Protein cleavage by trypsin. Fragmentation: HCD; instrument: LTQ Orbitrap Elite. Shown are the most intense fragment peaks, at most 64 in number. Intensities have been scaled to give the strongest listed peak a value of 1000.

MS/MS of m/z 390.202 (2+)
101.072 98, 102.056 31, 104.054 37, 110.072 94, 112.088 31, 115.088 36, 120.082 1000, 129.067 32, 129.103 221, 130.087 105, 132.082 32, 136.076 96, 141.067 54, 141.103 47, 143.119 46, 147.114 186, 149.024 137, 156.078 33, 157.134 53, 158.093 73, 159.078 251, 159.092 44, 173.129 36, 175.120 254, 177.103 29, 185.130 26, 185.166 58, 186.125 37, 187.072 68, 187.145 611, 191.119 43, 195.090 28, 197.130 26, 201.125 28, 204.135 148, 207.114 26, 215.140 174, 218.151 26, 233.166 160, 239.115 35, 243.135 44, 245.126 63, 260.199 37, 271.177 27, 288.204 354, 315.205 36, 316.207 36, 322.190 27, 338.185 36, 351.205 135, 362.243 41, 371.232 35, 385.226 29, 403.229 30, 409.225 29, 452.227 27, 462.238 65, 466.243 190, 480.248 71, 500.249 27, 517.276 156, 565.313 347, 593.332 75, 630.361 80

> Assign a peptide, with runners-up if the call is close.
DALEFGK, probability 99%

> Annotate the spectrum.
* 147.114 = y(1) +K
* 204.135 = y(2) +G
* 351.205 = y(3) +F
* 480.248 = y(4) +E
* 593.332 = y(5) +L
* 187.072 = b(2) +DA
* 129.103 = y(1)-H2O
* 130.087 = y(1)-NH3
* 186.125 = y(2)-H2O
* 462.238 = y(4)-H2O
* 159.078 = a(2)
* 102.056 = imm(E)
* 120.082 = imm(F)
Looks chimeric with: TLVGFSR/2 at m/z 390.23, with y(1) 175.120, b(2) 215.140, b(4) 371.232, y(3) 409.225, y(4) 466.243, y(5) 565.313